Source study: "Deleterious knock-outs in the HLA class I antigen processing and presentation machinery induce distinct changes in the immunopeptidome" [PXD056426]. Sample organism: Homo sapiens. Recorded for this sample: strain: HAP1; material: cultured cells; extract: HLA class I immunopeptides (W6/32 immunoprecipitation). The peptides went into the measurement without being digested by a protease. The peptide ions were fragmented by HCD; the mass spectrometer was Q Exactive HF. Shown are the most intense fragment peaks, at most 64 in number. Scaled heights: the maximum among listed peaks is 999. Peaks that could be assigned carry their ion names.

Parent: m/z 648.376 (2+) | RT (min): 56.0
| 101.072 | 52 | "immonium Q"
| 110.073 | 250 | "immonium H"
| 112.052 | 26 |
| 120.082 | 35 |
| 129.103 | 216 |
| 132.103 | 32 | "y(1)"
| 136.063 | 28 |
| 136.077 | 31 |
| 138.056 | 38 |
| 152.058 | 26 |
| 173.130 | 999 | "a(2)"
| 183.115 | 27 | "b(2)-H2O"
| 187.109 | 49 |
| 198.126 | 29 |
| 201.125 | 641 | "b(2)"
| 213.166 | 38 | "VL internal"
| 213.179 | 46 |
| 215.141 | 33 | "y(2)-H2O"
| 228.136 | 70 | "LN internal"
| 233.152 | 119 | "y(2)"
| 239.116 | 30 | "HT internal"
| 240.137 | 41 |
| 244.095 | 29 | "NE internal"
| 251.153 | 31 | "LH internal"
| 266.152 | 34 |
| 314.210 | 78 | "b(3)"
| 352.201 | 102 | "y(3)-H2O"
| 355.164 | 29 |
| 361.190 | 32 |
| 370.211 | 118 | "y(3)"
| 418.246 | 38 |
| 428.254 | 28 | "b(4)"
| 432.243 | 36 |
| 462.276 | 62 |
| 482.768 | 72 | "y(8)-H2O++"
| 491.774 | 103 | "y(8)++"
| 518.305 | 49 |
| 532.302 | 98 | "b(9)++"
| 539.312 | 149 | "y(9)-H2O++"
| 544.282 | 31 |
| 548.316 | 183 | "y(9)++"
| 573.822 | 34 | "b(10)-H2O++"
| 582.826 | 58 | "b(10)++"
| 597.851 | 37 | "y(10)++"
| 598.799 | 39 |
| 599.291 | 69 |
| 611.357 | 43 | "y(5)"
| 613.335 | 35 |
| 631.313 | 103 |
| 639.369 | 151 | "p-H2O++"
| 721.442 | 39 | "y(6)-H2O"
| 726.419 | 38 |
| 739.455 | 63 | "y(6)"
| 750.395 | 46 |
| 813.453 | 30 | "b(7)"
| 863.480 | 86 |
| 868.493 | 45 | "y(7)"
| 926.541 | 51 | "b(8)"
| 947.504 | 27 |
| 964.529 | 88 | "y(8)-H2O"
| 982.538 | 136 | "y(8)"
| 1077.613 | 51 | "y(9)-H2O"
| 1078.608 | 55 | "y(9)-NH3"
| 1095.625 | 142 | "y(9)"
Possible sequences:
1. TVLNEKQLHTL [0.99]
Molecular formula: C57H98N16O18 | Bonds covered: 10 of 10